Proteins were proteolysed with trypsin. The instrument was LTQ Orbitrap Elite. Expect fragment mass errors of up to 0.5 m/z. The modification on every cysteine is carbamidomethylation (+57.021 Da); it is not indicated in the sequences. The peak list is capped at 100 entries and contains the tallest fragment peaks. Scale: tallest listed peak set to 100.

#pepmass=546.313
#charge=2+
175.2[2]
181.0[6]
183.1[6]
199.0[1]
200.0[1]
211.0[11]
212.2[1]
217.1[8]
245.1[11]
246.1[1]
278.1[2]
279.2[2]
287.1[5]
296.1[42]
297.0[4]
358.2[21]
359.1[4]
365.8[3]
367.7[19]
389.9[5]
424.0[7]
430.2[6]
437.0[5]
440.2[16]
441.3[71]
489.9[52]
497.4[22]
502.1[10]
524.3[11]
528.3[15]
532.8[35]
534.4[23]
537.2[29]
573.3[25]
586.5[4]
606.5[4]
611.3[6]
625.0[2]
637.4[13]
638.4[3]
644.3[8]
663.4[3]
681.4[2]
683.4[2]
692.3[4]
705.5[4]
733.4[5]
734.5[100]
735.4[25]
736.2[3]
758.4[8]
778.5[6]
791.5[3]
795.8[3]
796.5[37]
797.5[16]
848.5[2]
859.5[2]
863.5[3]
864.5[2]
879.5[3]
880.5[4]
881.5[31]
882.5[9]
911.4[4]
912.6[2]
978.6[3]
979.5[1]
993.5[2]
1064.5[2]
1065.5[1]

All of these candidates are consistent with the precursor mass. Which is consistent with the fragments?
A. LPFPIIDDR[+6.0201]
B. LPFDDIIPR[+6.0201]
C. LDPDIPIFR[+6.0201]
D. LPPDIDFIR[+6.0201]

Best fit: A

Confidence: very strong
Assigned peaks: {"y(1)": 181.0, "a(2)": 183.1, "b(2)": 211.0, "y(2)-H2O": 278.1, "y(2)": 296.1, "b(3)": 358.2, "b(3) isotope": 359.1, "y(6)++": 367.7, "y(7)++": 441.3, "y(8)++": 489.9, "y(4)": 524.3, "precursor-H2O++": 537.2, "y(5)": 637.4, "y(5) isotope": 638.4, "b(6)-H2O": 663.4, "b(6)": 681.4, "y(6)": 734.5, "y(6) isotope": 735.4, "b(7)-H2O": 778.5, "b(7)": 796.5, "b(7) isotope": 797.5, "y(7)-H2O": 863.5, "y(7)": 881.5, "y(7) isotope": 882.5, "b(8)": 911.4, "y(8)": 978.6, "y(8) isotope": 979.5}